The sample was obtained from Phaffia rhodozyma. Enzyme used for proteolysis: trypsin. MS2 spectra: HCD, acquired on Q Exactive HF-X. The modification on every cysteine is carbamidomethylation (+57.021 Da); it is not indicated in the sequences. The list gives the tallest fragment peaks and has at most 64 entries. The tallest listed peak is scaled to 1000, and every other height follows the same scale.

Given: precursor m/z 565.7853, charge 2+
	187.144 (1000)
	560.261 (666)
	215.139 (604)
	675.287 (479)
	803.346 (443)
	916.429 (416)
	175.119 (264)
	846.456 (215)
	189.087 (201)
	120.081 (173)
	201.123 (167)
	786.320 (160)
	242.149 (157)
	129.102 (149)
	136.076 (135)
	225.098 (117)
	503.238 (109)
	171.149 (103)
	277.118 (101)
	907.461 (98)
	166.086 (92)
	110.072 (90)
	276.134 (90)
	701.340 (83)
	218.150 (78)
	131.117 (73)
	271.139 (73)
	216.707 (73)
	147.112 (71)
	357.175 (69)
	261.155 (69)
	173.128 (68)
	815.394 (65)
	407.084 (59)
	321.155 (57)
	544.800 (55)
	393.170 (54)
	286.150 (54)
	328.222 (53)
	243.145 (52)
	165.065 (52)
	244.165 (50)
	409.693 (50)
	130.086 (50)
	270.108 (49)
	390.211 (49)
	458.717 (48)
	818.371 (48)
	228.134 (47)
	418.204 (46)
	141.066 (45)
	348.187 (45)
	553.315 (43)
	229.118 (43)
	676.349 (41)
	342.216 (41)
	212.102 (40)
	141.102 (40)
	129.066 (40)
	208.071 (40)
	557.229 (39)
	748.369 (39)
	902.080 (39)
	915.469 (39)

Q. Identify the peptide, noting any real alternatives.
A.
* TIIQDGPACR: 99%

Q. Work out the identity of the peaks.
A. 175.119 [y1], 187.144 [a2], 215.139 [b2], 242.149 [IQ internal], 270.108 [DGP internal], 328.222 [b3], 357.175 [IQD internal], 393.170 [y7-H2O 2+], 458.717 [y8 2+], 503.238 [y4], 560.261 [y5], 675.287 [y6], 786.320 [y7-NH3], 803.346 [y7], 916.429 [y8]

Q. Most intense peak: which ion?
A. Ion a2 is the peak at m/z 187.144: the first 2 residues (TI), charge 1+, minus CO.

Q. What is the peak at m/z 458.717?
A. The peak at m/z 458.717 is assigned to y8 2+, which represents the last 8 residues (IQDGPACR), charge 2+.

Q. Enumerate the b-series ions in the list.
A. b2 and b3.

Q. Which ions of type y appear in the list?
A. y1, y4, y5, y6, y7 and y8.